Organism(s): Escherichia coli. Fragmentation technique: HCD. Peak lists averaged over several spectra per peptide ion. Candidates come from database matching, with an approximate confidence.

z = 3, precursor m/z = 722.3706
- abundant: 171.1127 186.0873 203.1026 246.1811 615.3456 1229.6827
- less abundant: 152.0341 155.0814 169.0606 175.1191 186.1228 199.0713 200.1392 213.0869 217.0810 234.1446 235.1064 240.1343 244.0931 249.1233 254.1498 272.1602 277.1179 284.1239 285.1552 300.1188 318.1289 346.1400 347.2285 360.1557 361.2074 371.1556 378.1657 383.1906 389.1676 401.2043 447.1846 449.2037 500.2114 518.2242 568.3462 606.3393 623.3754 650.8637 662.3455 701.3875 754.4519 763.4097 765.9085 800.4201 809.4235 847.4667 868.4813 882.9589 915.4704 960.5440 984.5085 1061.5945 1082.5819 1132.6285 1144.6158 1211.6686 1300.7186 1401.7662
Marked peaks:
* 246.1811 = y2 +VK
* 361.2074 = y3 +D
* 847.4667 = y7
* 960.5440 = y8 +L
* 1061.5945 = y9 +T
* 1132.6285 = y10 +A
* 1229.6827 = y11 +P
* 615.3456 = y11^2
* 1300.7186 = y12 +A
* 650.8637 = y12^2
* 1401.7662 = y13 +T
* 701.3875 = y13^2
* 765.9085 = y14^2 +E
* 809.4235 = y15^2 +S
* 882.9589 = y16^2 +F
* 171.1127 = b2 +VA
* 272.1602 = b3 +T
* 401.2043 = b4 +E
* 1211.6686 = y11-H2O
* 606.3393 = y11-H2O^2
* 800.4201 = y15-H2O^2
* 254.1498 = b3-H2O
* 383.1906 = b4-H2O
* 199.0713 = int. SE-H2O
* 217.0810 = int. SE
* 235.1064 = int. FS
* 240.1343 = int. APA
* 249.1233 = int. EF-CO
* 277.1179 = int. EF
* 300.1188 = int. SET-H2O
* 318.1289 = int. SET
* 360.1557 = int. TEF-H2O
* 378.1657 = int. TEF
* 389.1676 = int. SETA
* 449.2037 = int. ATEF
Candidate: VATEFSETAPATLK[Carboxymethyl]SVNDVK
Conf.: firm
Share of listed intensity explained: 62%
Bonds covered: 14 of 19
Protein match: Phosphoglycerate kinase (pgk, P0A799)
Residues: 259-278
Protein's organism: Escherichia coli
Order taken from the database: V1-A2, K14-N17, V19-K20